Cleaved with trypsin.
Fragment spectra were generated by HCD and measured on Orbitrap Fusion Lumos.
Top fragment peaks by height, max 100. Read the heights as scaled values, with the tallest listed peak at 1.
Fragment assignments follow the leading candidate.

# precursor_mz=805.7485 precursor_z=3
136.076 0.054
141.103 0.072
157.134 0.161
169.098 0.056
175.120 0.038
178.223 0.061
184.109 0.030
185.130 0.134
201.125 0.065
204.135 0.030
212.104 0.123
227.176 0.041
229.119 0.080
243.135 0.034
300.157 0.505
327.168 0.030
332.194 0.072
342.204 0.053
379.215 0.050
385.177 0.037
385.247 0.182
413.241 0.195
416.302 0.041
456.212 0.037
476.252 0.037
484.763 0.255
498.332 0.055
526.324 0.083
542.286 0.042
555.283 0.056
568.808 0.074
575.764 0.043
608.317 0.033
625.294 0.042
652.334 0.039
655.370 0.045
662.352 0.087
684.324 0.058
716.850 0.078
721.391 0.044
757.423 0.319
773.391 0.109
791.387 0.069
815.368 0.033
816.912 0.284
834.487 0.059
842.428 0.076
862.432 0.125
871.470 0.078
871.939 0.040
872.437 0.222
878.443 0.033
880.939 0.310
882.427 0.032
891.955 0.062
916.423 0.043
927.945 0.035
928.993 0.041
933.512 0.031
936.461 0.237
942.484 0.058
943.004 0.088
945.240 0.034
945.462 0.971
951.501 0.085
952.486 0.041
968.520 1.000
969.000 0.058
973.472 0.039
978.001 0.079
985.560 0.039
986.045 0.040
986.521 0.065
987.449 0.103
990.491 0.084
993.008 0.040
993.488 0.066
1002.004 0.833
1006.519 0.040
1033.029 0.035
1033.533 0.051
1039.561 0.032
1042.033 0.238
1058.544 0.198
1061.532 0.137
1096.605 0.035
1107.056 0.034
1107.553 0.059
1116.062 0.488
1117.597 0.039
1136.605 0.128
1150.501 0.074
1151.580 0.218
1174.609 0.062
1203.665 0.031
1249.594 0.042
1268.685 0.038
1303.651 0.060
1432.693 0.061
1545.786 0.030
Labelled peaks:
204.135  y2
332.194  y3
662.352  y6
791.387  y7
862.432  y8
990.491  y9
1061.532  y10
1174.609  y11
1303.651  y12
652.334  y12^2
1432.693  y13
716.850  y13^2
1545.786  y14
773.391  y14^2
816.912  y15^2
880.939  y16^2
945.462  y17^2
1002.004  y18^2
1058.544  y19^2
1116.062  y20^2
1151.580  y21^2
185.130  b2
300.157  b3
413.241  b4
526.324  b5
655.370  b6
973.472  y9-NH3
871.939  y16-H2O^2
872.437  y16-NH3^2
936.461  y17-H2O^2
993.008  y18-H2O^2
993.488  y18-NH3^2
1107.056  y20-H2O^2
1107.553  y20-NH3^2
1033.533  b19-H2O^2
157.134  a2
385.247  a4
498.332  a5
201.125  int(SL)
227.176  int(LL)
229.119  int(DL)
243.135  int(LE)
342.204  int(DLL)
First choice: LADLLEQSLEELAQAESKDQGK - very strong, 99%
Mods: none; Backbone bonds with an ion: 18 of 21; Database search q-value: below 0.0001; Precursor neutral mass: 2414.224 Da; Order taken from the database: S17-D19, G21-K22